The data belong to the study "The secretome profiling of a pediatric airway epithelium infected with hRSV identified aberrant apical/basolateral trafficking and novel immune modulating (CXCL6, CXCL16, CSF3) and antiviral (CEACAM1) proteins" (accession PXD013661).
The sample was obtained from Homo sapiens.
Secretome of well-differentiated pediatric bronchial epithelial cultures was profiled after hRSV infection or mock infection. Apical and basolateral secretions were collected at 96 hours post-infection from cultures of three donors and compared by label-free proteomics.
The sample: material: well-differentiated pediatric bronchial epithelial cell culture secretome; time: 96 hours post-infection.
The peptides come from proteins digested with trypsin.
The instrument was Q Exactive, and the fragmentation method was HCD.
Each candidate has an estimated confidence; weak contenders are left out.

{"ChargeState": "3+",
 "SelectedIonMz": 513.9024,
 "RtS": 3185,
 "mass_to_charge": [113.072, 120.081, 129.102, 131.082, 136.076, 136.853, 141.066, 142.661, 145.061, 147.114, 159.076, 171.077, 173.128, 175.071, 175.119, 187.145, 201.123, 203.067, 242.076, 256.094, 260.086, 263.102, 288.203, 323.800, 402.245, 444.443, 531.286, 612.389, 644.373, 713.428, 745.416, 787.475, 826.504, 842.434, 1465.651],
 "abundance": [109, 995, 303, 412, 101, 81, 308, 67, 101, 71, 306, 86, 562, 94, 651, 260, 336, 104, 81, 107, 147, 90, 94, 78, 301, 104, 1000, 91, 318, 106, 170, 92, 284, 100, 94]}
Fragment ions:
mz,ion
120.081,Imm-F
131.082,a2
141.066,b2-H2O
145.061,internal-SG
159.076,b2
175.071,internal-DS-CO
175.119,y1
203.067,internal-DS
242.076,internal-DSG-H2O
256.094,b3-H2O
260.086,internal-DSG
263.102,internal-DF
288.203,y2
402.245,y3
531.286,y4
644.373,y5
745.416,y6
842.434,y7-H2O
1465.651,y13-NH3
Suggested sequence: GTDSGDFDTLENLR
Est. probability: 99%
Competing matches: n/a
Modified residues: none
Elemental formula: C63H98N18O27
Precursor mass error: +0.3 ppm
Share of listed intensity explained: 67%
Backbone bonds with an ion: 7 of 13
From protein: Mucin-5AC (MUC5AC, P98088)
Protein's organism: Homo sapiens